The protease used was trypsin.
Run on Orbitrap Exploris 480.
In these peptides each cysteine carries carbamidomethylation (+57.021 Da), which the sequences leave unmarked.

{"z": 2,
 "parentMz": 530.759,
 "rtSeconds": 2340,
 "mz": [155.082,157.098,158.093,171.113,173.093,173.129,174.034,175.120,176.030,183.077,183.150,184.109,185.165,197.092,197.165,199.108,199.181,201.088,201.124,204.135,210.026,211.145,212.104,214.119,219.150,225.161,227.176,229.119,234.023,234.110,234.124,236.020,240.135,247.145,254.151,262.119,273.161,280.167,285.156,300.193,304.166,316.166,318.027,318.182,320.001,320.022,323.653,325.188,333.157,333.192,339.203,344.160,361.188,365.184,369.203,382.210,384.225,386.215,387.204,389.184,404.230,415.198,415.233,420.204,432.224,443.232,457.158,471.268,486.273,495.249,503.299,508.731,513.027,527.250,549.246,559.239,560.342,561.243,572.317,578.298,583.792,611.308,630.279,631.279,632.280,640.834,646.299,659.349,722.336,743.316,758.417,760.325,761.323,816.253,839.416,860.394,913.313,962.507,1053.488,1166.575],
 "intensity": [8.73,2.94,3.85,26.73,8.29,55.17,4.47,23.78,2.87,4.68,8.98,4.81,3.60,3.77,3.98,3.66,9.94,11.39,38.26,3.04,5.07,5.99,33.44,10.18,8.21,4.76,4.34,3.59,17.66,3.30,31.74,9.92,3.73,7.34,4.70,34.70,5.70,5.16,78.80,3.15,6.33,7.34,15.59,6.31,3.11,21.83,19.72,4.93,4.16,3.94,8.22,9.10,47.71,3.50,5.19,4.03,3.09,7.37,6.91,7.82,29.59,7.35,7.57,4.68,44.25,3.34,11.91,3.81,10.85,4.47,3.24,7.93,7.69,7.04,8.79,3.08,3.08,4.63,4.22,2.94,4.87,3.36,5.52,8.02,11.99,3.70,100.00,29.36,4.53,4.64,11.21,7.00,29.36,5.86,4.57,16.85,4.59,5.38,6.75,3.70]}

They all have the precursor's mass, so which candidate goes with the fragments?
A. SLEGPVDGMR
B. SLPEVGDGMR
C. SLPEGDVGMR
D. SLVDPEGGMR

Option: D; peptide: SLVDPEGGMR. Matched ions (b and y): 3 for A, 3 for B, 3 for C and 9 for D.

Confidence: 99%
What each peak is: 158.093 [y1-NH3]; 173.129 [a2]; 175.120 [y1]; 201.124 [b2]; 300.193 [b3]; 323.653 [y6²⁺]; 420.204 [y4]; 549.246 [y5]; 646.299 [y6]; 743.316 [y7-H2O]; 761.323 [y7]; 860.394 [y8]